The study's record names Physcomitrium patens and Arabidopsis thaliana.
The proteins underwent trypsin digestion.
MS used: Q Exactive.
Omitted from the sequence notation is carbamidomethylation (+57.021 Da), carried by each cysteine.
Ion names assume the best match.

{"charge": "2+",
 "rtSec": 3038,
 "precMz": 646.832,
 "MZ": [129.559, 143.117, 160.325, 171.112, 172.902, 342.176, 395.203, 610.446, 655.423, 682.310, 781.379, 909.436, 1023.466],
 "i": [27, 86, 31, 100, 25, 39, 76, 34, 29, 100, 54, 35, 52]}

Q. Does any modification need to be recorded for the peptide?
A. Yes, this peptide carries deamidation on N9.

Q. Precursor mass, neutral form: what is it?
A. In daltons, 1291.649, from (m/z − 1.00728) × 2.

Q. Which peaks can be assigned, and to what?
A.
y(3)	395.203
y(6)	682.310
y(7)	781.379
y(8)	909.436
y(9)	1023.466
b(2)	171.112
a(2)	143.117
int VNQ	342.176

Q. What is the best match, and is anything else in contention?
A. AVVNQVATN[+0.9840]GYR
Certainty: confident

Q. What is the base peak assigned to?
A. The signal at m/z 171.112 corresponds to b(2), namely the first 2 residues (AV), charge 1+.

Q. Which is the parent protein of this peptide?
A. Ribosomal eL28/Mak16 domain-containing protein (LOC112290979, A0A2K1JH76, Physcomitrium patens), residues 136 to 147.